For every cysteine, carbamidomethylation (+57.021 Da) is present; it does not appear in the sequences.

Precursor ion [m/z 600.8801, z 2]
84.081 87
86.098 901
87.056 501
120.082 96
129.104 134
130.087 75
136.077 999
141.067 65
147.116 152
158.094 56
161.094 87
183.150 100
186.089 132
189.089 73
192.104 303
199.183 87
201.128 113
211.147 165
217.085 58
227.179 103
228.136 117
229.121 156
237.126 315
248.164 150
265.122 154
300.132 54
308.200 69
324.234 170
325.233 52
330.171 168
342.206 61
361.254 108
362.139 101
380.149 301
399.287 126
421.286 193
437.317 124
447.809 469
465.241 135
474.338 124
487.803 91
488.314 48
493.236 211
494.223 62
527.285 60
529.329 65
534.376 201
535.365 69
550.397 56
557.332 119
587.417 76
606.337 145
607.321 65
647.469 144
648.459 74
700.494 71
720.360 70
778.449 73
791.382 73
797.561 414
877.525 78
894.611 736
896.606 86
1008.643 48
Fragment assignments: 778.449 (y7), 877.525 (y8 +V), 211.147 (b2 +IP), 324.234 (b3 +L), 129.104 (y1-H2O), 130.087 (y1-NH3), 557.332 (y5-NH3), 183.150 (a2), 84.081 (immonium K-NH3), 86.098 (immonium L/I), 87.056 (immonium N), 120.082 (immonium F)
Suggested sequence: IPLVGFINSLK (possible)
Measured neutral mass: 1199.746 Da

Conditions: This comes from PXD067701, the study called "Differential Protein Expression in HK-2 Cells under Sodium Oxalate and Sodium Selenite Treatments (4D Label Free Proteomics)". Species sampled: Homo sapiens. enzyme=trypsin. These are HCD spectra acquired on Q Exactive.